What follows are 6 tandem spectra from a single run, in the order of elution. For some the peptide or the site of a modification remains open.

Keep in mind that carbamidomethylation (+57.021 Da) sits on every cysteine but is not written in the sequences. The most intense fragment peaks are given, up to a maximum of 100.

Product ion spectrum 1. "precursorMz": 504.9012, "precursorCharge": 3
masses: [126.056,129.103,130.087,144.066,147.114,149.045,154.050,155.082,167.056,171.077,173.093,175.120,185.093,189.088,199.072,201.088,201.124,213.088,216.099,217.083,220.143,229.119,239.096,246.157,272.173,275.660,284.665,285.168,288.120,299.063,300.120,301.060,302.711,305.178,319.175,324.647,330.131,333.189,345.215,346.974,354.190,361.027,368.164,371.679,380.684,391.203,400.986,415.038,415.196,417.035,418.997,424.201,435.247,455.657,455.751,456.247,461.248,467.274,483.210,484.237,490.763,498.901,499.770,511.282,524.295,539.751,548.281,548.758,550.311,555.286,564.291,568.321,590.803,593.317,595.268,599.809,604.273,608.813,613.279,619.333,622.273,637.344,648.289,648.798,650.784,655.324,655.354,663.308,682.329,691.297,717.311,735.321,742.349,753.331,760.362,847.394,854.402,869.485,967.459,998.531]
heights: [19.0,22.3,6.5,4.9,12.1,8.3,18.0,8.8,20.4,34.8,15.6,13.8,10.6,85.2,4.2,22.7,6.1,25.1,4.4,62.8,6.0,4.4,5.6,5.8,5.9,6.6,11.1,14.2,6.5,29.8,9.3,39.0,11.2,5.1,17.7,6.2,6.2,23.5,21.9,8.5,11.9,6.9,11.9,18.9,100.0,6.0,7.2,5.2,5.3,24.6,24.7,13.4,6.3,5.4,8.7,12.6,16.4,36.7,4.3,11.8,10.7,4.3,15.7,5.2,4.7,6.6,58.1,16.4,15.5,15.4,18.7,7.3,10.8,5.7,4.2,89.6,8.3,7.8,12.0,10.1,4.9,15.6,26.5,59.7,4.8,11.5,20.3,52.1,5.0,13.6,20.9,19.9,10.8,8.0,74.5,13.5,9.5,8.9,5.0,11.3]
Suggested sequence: RQS(+79.97)LTSPDSQSAR - confident, 99%
Formula: C56H98N21O26P; Theoretical neutral mass: 1511.6729 Da; Order not shown by the fragments: R1-Q2, S3-T5
Matched peaks:
| m/z | ion |
|---|---|
| 175.120 | y1 |
| 246.157 | y2 |
| 284.665 | b5-H3PO4^2+ |
| 285.168 | b2 |
| 300.120 | int. SPD |
| 324.647 | b5-H2O^2+ |
| 333.189 | y3 |
| 354.190 | b3-H3PO4 |
| 368.164 | b6-H2O^2+ |
| 371.679 | y7-H2O^2+ |
| 380.684 | y7^2+ |
| 415.196 | y8-H2O^2+ |
| 424.201 | y8^2+ |
| 461.248 | y4 |
| 467.274 | b4-H3PO4 |
| 483.210 | b8^2+ |
| 498.901 | precursor-H2O^3+ |
| 548.281 | y5 |
| 568.321 | b5-H3PO4 |
| 648.289 | b5-H2O |
| 655.354 | b6-H3PO4 |
| 663.308 | y6 |
| 735.321 | b6-H2O |
| 742.349 | y7-H2O |
| 753.331 | b6 |
| 760.362 | y7 |
| 847.394 | y8 |

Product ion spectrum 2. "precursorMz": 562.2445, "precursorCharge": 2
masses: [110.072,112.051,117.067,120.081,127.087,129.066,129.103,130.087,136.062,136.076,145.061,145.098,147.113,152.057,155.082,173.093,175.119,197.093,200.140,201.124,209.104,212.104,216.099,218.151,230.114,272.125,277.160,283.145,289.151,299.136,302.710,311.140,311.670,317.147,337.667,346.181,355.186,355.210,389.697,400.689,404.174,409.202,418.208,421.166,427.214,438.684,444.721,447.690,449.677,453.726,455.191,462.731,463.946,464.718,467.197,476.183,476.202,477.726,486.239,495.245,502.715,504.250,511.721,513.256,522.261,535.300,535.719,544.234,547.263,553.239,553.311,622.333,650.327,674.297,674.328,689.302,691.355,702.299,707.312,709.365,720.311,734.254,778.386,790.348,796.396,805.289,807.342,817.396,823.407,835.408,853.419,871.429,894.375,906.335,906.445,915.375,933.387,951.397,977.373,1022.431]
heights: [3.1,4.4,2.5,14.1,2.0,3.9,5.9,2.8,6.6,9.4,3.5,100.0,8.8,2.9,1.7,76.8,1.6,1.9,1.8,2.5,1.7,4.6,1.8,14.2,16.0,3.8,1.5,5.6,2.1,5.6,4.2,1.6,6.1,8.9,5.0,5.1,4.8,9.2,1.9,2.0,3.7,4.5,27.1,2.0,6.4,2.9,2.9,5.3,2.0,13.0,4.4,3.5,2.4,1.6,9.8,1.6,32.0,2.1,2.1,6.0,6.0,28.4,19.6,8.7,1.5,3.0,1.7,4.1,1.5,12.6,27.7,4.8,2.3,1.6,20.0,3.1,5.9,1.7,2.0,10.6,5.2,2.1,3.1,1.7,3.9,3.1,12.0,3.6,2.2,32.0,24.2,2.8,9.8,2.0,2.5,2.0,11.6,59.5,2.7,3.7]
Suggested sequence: TAGSSS(+79.97)PTHAK - confident, 99%
Formula: C42H71N14O20P; Theoretical neutral mass: 1122.4707 Da; Order not shown by the fragments: P7-T8
Matched peaks:
| m/z | ion |
|---|---|
| 110.072 | H immonium |
| 117.067 | int. GS-CO |
| 129.066 | int. AG |
| 129.103 | y1-H2O |
| 130.087 | y1-NH3 |
| 145.061 | int. GS |
| 145.098 | a2 |
| 147.113 | y1 |
| 155.082 | b2-H2O |
| 173.093 | b2 |
| 200.140 | y2-H2O |
| 201.124 | y2-NH3 |
| 209.104 | int. HA |
| 212.104 | b3-H2O |
| 216.099 | int. AGS |
| 218.151 | y2 |
| 230.114 | b3 |
| 277.160 | y5^2+ |
| 289.151 | a4 |
| 299.136 | b4-H2O |
| 311.670 | y6-H3PO4^2+ |
| 317.147 | b4 |
| 355.186 | y7-H3PO4^2+ |
| 355.210 | y3 |
| 404.174 | b5 |
| 427.214 | y9-H3PO4^2+ |
| 438.684 | y8-H2O^2+ |
| 447.690 | y8^2+ |
| 462.731 | y10-H3PO4^2+ |
| 467.197 | y9-H2O^2+ |
| 476.202 | y9^2+ |
| 502.715 | y10-H2O^2+ |
| 511.721 | y10^2+ |
| 513.256 | precursor-H3PO4^2+ |
| 535.300 | y5-H2O |
| 553.239 | precursor-H2O^2+ |
| 553.311 | y5 |
| 622.333 | y6-H3PO4 |
| 702.299 | y6-H2O |
| 709.365 | y7-H3PO4 |
| 720.311 | y6 |
| 796.396 | y8-H3PO4 |
| 807.342 | y7 |
| 853.419 | y9-H3PO4 |
| 894.375 | y8 |
| 906.335 | b9 |
| 933.387 | y9-H2O |
| 951.397 | y9 |
| 977.373 | b10 |
| 1022.431 | y10 |

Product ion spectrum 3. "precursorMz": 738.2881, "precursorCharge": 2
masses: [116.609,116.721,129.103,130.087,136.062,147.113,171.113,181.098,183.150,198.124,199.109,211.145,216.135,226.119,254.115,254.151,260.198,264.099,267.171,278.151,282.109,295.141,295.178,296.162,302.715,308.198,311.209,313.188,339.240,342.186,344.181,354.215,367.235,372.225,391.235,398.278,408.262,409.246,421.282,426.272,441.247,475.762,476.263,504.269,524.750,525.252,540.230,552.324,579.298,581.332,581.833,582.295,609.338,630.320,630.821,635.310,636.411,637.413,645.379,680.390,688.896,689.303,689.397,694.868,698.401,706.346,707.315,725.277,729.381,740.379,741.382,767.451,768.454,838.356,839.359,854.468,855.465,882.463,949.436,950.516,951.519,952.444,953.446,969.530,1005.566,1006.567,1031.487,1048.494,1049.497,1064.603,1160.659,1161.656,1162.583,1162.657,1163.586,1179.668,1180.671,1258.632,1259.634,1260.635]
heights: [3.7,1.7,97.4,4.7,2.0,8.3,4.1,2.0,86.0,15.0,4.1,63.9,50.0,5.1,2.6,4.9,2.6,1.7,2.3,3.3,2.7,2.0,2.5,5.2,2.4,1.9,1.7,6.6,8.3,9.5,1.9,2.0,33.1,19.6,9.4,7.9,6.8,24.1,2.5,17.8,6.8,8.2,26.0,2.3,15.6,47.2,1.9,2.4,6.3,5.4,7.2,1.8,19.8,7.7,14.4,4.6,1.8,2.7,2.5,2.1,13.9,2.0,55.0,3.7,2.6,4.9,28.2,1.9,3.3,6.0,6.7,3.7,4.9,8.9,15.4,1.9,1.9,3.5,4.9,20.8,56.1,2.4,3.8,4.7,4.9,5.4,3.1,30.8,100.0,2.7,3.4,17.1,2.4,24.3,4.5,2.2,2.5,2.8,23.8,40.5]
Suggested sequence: EST(+79.97)EDQAMEDIK - tentative, 40% / ES(+79.97)TEDQAMEDIK - doubtful, 10%
The fragments leave the site open.
Matched peaks (top candidate):
| m/z | ion |
|---|---|
| 129.103 | y1-H2O |
| 130.087 | y1-NH3 |
| 147.113 | y1 |
| 260.198 | y2 |
| 504.269 | y4 |
| 635.310 | y5 |
| 689.303 | precursor-H3PO4^2+ |
| 706.346 | y6 |
| 949.436 | y8 |

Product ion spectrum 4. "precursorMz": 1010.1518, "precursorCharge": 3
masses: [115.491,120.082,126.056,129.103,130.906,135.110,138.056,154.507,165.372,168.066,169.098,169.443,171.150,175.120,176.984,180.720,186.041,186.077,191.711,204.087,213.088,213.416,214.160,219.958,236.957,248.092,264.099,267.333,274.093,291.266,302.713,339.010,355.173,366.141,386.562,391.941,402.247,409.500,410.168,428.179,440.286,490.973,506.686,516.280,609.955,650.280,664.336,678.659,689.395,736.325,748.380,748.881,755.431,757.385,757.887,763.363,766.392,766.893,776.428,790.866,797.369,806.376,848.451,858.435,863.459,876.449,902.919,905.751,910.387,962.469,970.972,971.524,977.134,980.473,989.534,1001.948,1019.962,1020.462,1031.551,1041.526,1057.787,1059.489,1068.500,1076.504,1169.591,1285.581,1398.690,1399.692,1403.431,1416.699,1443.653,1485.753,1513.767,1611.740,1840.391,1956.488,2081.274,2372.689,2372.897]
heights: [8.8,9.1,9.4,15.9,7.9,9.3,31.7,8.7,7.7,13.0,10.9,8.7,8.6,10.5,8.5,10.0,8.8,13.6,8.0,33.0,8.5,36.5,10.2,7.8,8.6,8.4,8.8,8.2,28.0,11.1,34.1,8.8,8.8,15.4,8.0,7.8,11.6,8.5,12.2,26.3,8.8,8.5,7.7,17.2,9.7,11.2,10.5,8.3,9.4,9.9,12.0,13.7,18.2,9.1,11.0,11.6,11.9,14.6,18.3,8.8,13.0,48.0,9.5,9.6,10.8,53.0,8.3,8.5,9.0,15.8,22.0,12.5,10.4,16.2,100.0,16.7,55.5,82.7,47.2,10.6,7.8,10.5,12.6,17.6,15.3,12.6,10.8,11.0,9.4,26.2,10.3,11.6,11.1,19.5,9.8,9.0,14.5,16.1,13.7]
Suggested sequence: SFGDKDLILPN(+0.98)GGTPAGTS(+79.97)SPASSSSLLNR picked at isotope +1 - fairly confident, 90%
Formula: C125H204N35O50P; Theoretical neutral mass: 3026.4234 Da; Order not shown by the fragments: S1-D6, P10-T14, G17-T18, S19-S20, P21-A22, S25-L27, L28-N29
Matched peaks:
| m/z | ion |
|---|---|
| 120.082 | F immonium |
| 169.098 | int. PA |
| 175.120 | y1 |
| 213.088 | int. PN(+0.98) |
| 402.247 | y3 |
| 428.179 | int. PN(+0.98)GGT |
| 516.280 | y10^2+ |
| 650.280 | b6 |
| 689.395 | y6 |
| 748.380 | b15-H2O^2+ |
| 748.881 | b15-H2O^2+ iso1 |
| 757.385 | b15^2+ |
| 757.887 | b15^2+ iso1 |
| 763.363 | b7 |
| 776.428 | y7 |
| 797.369 | y16-H2O^2+ |
| 806.376 | y16^2+ |
| 848.451 | a8 |
| 858.435 | b8-H2O |
| 863.459 | y8 |
| 876.449 | b8 |
| 970.972 | y21-H3PO4^2+ |
| 971.524 | b9-H2O |
| 989.534 | b9 |
| 1019.962 | y21^2+ |
| 1020.462 | y21^2+ iso1 |
| 1031.551 | y10 |
| 1076.504 | y22^2+ |
| 1285.581 | y12 |
| 1398.690 | b14-H2O |
| 1399.692 | b14-H2O iso1 |
| 1416.699 | b14 |
| 1443.653 | y14 |
| 1485.753 | a15 |
| 1513.767 | b15 |
| 1611.740 | y16 |

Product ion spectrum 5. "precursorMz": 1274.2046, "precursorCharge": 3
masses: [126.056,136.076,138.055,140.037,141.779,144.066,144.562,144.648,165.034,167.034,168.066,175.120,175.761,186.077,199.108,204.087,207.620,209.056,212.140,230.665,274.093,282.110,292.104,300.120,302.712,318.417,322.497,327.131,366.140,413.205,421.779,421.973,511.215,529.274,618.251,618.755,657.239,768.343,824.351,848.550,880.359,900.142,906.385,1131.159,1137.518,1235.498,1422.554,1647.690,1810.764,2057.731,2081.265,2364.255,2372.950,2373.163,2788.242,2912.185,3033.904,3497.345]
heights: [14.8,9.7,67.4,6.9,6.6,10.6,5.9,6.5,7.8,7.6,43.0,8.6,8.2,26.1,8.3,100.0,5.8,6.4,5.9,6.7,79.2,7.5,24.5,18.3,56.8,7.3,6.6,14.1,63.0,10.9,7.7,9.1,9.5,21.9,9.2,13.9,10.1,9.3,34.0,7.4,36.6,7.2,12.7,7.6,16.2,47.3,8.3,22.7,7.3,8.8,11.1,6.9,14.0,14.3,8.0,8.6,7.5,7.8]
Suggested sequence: ESQPS(+79.97)PPAQEAGYSTLAQSYPSDLPEEPSS(+79.97)PQER picked at isotope +1 - doubtful, 35% / ES(+79.97)QPSPPAQEAGYSTLAQSYPSDLPEEPSS(+79.97)PQER picked at isotope +1 - doubtful, 10% / ESQPS(+79.97)PPAQEAGYSTLAQSYPSDLPEEPS(+79.97)SPQER picked at isotope +1 - doubtful, 5%
The fragments leave the site open.
Matched peaks (top candidate):
| m/z | ion |
|---|---|
| 136.076 | Y immonium |
| 175.120 | y1 |
| 282.110 | int. PSD-H2O |
| 300.120 | int. PSD |
| 327.131 | b3-H2O |
| 413.205 | int. PSDL |
| 511.215 | b5-H3PO4 |
| 529.274 | y4 |
| 618.251 | y10^2+ |
| 618.755 | y10^2+ iso1 |
| 824.351 | y14^2+ |
| 880.359 | y7 |
| 1137.518 | y10-H3PO4 |
| 1235.498 | y10 |
| 1422.554 | b13 |
| 1647.690 | y14 |
| 1810.764 | y15 |

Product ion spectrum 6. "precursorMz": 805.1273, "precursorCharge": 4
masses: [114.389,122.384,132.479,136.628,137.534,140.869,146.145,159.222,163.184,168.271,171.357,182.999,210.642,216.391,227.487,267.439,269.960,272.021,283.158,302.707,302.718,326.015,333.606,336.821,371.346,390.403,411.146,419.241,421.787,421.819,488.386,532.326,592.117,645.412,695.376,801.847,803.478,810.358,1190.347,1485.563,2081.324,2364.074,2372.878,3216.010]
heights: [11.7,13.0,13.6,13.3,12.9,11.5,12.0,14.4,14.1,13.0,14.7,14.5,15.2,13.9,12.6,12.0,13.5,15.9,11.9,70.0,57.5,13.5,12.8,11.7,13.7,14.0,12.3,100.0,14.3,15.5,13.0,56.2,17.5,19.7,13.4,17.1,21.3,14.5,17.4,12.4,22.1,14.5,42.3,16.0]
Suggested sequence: PGPTQTLS(+79.97)PN(+0.98)GENNNDIIQDNNGTIIPFR - doubtful, 35% / PGPTQTLS(+79.97)PNGEN(+0.98)NNDIIQDNNGTIIPFR - doubtful, 5% / PGPTQTLS(+79.97)PNGENN(+0.98)NDIIQDNNGTIIPFR - doubtful, 5% / PGPTQTLS(+79.97)PNGENNNDIIQDNN(+0.98)GTIIPFR - doubtful, 5%
Matched peaks (top candidate):
| m/z | ion |
|---|---|
| 419.241 | y3 |
| 532.326 | y4 |
| 645.412 | y5 |
| 695.376 | b7 |
| 803.478 | y7 |

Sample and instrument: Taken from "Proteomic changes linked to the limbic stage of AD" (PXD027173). The sample analysed here came from Homo sapiens. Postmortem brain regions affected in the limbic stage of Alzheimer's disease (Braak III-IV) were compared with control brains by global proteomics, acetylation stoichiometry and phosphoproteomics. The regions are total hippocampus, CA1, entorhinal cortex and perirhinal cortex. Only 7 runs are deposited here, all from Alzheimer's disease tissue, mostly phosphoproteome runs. Conditions of this sample: material: brain tissue, perirhinal cortex; clinical group: Alzheimer's disease (Braak stage III-IV); extract: Fe(III)-IMAC phosphopeptide enrichment. Protease: trypsin. Acquisition details: instrument Q Exactive HF, fragmentation HCD.